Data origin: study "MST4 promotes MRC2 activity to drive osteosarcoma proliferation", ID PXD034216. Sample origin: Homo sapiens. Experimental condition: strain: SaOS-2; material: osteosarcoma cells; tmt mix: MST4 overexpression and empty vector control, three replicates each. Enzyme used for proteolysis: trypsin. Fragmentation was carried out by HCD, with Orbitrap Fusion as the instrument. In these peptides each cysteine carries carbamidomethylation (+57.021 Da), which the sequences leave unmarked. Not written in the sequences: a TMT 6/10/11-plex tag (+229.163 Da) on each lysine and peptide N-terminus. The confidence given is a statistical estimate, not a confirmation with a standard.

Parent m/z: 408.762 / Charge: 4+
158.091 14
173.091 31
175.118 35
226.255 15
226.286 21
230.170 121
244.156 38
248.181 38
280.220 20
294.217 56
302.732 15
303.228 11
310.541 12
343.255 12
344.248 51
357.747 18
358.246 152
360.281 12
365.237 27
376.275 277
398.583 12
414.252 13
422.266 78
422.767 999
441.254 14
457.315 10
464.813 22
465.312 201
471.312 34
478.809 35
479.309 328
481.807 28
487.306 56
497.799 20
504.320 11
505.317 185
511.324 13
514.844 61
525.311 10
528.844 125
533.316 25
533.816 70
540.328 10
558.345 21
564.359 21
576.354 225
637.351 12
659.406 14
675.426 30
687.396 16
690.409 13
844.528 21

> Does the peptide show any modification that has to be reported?
No, nothing to report.

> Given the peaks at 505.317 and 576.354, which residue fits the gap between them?
The observed gap, 71.037, agrees with the residue mass of alanine (A), 71.037.

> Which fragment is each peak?
y1 +K 376.275 | y2 +E 505.317 | y3 +A 576.354 | y4 +V 675.426 | b1++ +K 294.217 | b2++ +Q 358.246 | b3 +E 844.528 | b3++ 422.767 | b4++ +I 479.309 | b5++ +V 528.844 | b6++ +A 564.359 | y2-H2O 487.306 | y2-H2O++ 244.156 | y3-H2O 558.345 | b3-NH3++ 414.252 | intact tag 230.170

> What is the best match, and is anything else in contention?
KQEIVAEK, confident, 99%